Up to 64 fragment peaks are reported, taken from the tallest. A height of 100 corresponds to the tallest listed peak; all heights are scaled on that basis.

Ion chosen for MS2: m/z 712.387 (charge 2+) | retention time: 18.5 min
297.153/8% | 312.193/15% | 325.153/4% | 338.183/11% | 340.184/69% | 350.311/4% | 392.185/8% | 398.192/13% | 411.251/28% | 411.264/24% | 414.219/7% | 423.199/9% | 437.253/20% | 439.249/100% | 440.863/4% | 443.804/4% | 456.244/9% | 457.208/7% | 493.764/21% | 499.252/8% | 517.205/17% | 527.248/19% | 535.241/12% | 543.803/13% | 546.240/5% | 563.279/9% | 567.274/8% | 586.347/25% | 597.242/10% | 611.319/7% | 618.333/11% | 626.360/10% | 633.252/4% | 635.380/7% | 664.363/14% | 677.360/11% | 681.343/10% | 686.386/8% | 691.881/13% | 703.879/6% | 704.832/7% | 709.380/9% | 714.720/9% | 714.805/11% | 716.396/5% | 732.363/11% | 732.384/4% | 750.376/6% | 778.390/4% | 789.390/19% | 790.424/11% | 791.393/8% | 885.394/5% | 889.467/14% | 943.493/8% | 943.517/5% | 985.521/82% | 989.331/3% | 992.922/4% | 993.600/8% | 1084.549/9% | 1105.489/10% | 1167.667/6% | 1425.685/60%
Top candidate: PIEVPVGQC(cam)VLGR (prob. 40%)
Measured neutral mass: 1422.759 Da
Identified fragments:
a3	312.193
b3	340.184
b4	439.249
b6	635.380
precursor-NH3²⁺	703.879
y6	732.384
y7	789.390
y9	985.521

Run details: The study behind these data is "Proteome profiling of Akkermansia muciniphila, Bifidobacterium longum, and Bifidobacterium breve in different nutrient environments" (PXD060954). Sample source (organism): Akkermansia muciniphila ATCC BAA-835. The sample: strain: ATCC BAA-835; treatment: monoculture; medium: BHI base medium; material: cell pellet; time: 24 h. Protease used: trypsin. Instrument = timsTOF Pro.